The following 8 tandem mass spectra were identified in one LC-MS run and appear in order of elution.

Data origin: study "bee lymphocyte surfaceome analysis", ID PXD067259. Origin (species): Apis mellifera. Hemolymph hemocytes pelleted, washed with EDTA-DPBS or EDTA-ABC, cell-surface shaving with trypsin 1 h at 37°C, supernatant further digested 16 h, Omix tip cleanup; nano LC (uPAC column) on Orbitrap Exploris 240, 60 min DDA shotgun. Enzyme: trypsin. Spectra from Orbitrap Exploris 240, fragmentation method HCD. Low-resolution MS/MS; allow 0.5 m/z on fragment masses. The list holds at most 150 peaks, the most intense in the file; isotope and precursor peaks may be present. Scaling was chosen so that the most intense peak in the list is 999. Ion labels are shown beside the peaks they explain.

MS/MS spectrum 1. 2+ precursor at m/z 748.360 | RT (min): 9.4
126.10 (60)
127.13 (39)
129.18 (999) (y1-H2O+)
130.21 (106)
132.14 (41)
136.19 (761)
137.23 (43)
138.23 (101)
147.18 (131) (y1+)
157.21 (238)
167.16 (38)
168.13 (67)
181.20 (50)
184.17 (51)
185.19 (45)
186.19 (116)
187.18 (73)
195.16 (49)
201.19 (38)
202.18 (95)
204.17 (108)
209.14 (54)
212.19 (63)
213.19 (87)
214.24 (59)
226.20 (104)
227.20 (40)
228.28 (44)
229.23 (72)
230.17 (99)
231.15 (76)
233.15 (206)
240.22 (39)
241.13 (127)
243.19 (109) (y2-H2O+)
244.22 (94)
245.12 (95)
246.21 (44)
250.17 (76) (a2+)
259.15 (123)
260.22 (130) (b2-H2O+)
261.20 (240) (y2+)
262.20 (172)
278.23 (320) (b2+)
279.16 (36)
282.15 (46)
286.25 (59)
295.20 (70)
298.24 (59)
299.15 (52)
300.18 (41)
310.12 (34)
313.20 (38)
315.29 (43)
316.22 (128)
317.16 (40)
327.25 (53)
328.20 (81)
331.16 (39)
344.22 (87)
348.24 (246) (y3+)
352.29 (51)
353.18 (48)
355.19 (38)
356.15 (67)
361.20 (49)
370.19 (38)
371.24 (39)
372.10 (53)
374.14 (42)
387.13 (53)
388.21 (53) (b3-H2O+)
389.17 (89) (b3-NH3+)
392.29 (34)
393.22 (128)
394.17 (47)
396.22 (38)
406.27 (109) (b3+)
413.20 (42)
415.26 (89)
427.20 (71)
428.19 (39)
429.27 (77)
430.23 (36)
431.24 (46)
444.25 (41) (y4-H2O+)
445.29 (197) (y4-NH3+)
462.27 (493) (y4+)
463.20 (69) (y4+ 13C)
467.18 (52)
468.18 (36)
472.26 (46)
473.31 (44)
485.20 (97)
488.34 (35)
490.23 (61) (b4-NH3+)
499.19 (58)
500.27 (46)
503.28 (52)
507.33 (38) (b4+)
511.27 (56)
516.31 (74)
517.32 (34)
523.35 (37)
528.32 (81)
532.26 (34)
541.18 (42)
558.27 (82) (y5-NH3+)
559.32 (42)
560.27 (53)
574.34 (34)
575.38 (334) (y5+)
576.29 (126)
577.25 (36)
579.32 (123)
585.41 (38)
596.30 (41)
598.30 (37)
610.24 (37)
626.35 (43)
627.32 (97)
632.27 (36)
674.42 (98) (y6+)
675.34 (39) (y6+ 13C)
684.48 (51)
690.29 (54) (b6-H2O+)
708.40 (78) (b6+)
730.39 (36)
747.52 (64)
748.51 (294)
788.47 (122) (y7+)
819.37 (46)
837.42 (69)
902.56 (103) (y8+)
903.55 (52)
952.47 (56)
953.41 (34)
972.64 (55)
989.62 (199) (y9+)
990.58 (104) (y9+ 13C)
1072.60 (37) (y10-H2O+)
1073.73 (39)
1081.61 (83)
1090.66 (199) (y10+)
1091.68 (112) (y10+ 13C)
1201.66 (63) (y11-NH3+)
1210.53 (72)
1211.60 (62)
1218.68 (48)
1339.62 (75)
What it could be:
1. YNQTSNNVINSNK (high)
PTMs: none; Organism: Apis mellifera; Observed mass: 1494.705 Da

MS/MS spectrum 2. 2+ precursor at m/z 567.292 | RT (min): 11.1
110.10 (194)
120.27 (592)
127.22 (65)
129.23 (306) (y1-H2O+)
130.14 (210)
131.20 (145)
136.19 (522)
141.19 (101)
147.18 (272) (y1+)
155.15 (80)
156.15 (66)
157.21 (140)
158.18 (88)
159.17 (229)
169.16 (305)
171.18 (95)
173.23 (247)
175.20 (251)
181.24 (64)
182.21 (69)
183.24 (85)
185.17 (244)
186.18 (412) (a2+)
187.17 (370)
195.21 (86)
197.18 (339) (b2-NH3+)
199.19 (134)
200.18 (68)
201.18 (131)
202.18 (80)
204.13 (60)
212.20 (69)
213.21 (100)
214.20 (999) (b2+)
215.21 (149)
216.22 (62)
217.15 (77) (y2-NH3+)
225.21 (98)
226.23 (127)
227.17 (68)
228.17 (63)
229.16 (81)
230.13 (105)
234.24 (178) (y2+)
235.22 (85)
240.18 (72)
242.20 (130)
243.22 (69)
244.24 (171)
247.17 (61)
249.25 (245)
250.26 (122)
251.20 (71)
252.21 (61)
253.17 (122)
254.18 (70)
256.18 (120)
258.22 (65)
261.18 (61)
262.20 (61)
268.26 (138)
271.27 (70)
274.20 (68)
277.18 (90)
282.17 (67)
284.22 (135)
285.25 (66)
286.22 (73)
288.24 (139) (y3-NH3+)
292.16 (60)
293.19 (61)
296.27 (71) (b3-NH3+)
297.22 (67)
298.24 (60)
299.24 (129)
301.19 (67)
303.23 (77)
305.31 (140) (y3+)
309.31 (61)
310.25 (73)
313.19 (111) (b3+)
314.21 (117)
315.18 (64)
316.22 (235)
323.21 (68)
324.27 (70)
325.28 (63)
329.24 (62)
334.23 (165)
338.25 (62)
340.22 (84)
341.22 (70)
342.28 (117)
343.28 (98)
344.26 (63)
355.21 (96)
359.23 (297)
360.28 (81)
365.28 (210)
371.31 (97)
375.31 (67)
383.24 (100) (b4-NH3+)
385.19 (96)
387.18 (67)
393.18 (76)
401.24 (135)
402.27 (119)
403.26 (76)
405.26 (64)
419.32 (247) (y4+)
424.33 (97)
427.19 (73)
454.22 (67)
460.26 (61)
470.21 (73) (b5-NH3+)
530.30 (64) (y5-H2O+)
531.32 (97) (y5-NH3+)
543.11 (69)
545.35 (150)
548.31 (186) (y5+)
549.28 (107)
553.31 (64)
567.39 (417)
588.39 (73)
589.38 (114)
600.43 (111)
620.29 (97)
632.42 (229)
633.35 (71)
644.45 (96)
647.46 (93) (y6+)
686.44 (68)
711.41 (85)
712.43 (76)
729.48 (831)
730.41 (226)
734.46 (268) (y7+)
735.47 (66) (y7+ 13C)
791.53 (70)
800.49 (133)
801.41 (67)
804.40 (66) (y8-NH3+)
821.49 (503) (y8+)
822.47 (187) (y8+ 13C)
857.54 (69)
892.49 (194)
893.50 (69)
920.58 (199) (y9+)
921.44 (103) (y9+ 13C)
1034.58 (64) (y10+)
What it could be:
1. VNVSSVENASK (high)
PTMs: none; Organism: Apis mellifera; Observed mass: 1132.569 Da

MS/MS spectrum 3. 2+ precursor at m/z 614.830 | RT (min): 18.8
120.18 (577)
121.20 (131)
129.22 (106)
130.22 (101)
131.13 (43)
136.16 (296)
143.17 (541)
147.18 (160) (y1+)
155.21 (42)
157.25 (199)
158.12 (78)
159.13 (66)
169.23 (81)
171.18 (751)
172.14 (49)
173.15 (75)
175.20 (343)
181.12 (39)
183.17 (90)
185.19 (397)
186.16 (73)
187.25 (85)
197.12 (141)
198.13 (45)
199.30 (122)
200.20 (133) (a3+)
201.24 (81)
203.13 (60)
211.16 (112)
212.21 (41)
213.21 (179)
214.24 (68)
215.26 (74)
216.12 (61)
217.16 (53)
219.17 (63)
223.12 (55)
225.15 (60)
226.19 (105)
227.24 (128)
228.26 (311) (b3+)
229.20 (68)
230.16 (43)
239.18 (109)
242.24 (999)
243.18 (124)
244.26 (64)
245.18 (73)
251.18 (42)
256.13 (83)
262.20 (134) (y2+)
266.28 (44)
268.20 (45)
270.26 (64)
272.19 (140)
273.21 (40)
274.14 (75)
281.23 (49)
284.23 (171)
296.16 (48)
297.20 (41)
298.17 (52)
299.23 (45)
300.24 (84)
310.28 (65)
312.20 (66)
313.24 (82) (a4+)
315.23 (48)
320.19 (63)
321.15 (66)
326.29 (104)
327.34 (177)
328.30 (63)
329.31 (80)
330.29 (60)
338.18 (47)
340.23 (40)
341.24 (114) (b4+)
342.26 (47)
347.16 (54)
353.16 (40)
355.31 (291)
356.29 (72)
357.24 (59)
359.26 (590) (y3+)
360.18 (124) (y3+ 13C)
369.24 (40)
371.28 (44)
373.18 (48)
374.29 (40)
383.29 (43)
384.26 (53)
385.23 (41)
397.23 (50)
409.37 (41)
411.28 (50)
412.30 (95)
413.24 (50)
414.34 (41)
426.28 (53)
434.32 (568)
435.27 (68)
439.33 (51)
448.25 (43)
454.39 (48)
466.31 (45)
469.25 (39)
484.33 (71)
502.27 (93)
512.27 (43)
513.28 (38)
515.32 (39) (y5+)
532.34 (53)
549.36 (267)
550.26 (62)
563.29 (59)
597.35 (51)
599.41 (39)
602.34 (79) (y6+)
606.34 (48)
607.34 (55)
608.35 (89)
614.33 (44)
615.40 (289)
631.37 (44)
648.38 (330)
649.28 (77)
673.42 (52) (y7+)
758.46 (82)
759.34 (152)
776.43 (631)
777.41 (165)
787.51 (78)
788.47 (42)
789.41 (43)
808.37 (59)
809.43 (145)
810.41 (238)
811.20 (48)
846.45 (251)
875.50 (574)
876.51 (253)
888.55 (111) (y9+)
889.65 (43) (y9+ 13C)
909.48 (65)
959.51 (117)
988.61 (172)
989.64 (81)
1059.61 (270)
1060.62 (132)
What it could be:
1. GGLLTNASGVPDK (fairly high)
PTMs: none; Organism: Apis mellifera; Observed mass: 1227.645 Da

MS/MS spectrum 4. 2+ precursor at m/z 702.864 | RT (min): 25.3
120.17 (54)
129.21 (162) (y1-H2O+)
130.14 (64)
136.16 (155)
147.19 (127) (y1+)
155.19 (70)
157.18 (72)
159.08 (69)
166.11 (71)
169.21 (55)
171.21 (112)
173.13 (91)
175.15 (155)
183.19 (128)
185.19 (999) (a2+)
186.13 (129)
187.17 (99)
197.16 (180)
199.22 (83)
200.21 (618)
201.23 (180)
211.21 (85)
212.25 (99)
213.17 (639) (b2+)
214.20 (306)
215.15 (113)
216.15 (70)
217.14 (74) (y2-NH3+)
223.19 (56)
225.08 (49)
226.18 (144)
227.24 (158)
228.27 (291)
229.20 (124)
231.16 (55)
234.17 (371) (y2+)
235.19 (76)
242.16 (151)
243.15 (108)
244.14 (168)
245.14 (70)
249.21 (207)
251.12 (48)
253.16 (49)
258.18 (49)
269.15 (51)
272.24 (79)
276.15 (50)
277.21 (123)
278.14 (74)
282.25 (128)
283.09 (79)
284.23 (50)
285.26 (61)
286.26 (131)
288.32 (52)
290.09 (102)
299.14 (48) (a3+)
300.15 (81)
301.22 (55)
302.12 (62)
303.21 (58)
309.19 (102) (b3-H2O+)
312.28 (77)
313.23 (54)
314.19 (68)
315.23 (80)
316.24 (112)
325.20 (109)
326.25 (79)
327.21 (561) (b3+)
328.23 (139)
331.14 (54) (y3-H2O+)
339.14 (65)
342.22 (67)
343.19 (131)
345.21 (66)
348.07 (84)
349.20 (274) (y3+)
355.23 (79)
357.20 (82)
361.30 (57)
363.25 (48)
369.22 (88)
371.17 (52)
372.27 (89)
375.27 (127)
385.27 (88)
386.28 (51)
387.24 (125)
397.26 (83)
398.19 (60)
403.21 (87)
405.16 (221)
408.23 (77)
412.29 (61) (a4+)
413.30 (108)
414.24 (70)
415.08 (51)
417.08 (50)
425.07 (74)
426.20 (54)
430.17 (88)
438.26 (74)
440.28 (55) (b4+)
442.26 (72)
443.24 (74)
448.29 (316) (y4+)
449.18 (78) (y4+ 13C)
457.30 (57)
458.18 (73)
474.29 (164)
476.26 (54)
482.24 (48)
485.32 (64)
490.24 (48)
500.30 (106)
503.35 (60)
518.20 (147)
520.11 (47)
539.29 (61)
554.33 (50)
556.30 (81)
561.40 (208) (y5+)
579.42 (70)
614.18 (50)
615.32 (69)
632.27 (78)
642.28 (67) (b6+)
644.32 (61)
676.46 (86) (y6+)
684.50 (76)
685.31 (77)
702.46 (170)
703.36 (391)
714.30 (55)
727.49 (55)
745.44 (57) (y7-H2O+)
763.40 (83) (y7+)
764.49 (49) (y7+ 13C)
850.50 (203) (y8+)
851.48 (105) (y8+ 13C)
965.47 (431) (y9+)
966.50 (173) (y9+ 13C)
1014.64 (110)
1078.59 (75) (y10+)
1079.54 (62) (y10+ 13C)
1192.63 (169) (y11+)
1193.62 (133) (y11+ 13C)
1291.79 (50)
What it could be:
1. IVNIDSSDIVDSK (high)
PTMs: none; Organism: Apis mellifera; Observed mass: 1403.713 Da

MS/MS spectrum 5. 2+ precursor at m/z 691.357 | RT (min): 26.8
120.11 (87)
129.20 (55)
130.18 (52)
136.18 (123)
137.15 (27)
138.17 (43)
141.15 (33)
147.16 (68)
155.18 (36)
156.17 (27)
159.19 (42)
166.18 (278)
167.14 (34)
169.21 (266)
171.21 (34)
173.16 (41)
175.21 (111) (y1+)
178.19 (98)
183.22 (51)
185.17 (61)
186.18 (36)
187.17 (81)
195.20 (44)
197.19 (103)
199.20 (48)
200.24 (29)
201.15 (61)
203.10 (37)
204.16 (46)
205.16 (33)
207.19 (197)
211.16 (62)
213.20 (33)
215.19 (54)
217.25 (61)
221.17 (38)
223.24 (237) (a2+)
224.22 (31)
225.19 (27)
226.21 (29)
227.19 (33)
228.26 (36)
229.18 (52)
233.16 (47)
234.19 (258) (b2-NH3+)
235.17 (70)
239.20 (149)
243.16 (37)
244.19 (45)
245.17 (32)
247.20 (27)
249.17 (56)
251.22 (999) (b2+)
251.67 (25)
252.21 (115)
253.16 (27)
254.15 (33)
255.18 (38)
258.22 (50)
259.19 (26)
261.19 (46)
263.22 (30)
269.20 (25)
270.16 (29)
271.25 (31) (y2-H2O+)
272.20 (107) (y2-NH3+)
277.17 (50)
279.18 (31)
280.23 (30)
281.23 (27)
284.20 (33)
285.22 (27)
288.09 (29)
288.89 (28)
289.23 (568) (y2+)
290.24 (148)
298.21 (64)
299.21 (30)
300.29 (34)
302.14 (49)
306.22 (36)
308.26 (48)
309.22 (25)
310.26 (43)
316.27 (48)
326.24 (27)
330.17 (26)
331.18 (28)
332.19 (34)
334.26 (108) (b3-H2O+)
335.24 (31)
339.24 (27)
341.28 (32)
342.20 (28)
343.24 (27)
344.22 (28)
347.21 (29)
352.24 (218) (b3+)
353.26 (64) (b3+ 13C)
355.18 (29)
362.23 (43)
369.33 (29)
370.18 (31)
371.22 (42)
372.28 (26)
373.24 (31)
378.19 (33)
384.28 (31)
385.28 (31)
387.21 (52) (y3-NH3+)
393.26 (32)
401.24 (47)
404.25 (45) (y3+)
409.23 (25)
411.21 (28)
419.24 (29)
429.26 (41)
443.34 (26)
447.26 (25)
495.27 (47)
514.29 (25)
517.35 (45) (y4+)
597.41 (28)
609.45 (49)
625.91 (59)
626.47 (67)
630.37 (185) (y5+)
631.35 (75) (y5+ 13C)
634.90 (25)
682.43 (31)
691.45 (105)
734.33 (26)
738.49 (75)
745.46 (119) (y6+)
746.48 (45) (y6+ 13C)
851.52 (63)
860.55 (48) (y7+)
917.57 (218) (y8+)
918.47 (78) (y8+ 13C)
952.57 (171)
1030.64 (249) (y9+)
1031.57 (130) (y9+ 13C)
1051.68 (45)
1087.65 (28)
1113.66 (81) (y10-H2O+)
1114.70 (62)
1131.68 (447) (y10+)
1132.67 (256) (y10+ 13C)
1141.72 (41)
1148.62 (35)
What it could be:
1. LHTLGDDLLDNR (high)
PTMs: none; Organism: Apis mellifera; Observed mass: 1380.699 Da

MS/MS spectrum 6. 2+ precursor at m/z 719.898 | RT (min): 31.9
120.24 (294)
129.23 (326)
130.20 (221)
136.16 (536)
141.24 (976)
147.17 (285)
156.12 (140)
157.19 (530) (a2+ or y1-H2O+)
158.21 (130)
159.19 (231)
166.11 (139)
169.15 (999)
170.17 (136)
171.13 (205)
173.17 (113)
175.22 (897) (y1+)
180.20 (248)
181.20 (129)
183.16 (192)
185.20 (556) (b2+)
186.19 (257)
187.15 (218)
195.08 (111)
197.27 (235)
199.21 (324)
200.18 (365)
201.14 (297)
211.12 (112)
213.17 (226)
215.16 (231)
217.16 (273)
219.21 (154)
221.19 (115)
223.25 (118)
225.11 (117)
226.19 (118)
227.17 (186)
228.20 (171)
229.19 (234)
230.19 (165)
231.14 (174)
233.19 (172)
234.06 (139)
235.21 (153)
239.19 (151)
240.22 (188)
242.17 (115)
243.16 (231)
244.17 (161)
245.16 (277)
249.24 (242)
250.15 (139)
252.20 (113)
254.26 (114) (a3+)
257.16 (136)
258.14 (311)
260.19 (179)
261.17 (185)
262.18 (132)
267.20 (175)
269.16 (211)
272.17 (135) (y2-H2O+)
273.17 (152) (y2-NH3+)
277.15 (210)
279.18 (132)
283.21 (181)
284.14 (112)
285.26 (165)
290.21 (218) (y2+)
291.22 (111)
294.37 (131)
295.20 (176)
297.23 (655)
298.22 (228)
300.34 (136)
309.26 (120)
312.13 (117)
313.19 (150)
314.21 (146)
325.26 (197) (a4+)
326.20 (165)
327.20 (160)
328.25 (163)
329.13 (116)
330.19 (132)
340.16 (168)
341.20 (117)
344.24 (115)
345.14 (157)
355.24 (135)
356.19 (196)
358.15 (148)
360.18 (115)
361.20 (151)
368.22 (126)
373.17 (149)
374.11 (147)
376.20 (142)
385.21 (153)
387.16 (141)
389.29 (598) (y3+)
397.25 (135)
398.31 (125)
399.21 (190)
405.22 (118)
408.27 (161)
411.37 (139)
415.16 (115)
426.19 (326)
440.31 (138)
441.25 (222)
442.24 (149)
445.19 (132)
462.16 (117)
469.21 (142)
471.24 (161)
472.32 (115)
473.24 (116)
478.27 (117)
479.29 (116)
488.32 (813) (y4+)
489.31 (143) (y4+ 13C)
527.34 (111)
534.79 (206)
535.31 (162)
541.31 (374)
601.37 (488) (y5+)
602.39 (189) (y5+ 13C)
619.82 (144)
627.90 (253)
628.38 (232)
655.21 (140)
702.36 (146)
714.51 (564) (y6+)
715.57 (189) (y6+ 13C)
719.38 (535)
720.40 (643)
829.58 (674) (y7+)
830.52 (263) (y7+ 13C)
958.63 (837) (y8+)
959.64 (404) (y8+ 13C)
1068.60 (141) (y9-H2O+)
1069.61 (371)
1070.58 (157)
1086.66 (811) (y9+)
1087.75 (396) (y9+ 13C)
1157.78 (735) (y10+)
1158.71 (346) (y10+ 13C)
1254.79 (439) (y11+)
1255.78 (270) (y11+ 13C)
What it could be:
1. IAPAQEDLLVVDR (high)
PTMs: none; Organism: Apis mellifera; Observed mass: 1437.781 Da

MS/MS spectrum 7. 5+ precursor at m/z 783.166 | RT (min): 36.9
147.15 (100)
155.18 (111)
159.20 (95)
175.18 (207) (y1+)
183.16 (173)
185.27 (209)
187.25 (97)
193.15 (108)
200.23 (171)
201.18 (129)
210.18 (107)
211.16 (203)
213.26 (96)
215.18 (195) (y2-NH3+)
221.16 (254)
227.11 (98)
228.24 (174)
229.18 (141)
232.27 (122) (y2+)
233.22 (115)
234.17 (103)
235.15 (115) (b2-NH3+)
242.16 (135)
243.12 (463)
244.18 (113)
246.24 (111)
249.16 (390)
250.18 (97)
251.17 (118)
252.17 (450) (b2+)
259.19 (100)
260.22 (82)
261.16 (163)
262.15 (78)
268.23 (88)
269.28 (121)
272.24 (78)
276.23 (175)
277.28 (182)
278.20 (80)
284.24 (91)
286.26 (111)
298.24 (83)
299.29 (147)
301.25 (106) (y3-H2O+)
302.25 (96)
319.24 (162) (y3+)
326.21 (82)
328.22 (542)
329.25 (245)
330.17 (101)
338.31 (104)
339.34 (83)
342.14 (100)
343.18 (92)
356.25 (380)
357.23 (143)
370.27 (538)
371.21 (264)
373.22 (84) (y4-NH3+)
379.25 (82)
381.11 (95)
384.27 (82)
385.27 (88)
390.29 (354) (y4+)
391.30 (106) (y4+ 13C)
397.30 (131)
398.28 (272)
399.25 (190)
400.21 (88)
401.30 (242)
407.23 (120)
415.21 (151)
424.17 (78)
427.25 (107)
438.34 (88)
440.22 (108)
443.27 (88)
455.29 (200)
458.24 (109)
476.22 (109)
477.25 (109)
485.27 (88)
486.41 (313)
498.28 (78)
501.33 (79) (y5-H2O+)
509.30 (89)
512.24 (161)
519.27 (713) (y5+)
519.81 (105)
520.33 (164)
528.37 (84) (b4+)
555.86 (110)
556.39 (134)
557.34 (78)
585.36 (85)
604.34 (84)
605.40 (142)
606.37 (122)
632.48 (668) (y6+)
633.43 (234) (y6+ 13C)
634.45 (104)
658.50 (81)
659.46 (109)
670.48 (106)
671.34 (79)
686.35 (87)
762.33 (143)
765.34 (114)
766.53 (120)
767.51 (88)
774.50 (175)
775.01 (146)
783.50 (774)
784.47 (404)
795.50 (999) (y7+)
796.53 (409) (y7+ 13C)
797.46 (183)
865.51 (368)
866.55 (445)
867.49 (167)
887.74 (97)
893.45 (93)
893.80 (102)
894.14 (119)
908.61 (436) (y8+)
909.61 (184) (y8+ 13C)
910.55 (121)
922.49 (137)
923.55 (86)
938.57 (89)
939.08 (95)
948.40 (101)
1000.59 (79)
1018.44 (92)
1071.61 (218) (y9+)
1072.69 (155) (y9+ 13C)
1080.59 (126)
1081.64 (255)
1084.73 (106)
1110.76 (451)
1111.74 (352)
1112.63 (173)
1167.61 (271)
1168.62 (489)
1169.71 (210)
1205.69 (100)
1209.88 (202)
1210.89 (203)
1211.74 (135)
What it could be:
1. HNFETPSSHIGTGPTHDHTLGPGNEGYYLYIEASGR (fairly high)
PTMs: none; Organism: Apis mellifera; Observed mass: 3910.794 Da

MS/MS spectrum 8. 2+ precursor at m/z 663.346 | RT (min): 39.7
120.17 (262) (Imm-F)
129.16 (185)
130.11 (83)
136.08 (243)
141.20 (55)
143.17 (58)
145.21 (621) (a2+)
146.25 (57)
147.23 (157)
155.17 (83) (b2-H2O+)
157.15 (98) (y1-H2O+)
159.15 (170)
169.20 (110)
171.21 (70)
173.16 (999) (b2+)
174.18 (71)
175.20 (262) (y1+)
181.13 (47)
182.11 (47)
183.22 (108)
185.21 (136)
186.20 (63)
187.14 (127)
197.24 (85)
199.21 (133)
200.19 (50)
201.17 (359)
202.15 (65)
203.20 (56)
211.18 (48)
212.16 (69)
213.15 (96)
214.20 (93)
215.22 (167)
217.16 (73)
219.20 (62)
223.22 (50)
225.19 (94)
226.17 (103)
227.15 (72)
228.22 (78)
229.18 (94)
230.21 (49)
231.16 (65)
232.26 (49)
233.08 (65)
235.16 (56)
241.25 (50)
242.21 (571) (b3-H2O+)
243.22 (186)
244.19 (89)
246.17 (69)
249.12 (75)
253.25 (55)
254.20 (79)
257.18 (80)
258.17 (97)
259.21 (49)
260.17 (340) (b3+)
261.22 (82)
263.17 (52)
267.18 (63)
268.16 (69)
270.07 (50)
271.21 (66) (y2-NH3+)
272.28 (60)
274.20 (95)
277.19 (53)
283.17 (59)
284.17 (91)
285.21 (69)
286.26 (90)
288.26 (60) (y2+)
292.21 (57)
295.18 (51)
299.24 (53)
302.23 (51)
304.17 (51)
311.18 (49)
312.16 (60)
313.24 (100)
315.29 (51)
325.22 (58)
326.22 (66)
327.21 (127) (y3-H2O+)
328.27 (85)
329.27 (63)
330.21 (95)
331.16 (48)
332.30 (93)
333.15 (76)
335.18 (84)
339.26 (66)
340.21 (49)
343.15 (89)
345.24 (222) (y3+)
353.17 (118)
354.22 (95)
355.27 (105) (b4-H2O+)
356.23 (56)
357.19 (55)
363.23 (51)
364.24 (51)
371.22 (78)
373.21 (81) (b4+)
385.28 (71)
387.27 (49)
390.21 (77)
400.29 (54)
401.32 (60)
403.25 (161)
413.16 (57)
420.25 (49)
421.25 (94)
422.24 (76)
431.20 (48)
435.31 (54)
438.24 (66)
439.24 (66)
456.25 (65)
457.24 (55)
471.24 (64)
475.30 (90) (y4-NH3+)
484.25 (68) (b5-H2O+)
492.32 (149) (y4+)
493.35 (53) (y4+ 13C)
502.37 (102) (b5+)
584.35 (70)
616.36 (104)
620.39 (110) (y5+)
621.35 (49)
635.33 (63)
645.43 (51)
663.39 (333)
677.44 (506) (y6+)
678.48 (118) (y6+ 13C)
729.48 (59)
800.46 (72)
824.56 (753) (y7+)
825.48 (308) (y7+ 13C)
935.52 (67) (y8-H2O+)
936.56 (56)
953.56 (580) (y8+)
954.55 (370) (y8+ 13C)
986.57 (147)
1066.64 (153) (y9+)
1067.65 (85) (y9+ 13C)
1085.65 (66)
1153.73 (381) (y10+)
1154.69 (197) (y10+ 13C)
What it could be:
1. TASLEFGQFGIR (high)
PTMs: none; Organism: Apis mellifera; Observed mass: 1324.677 Da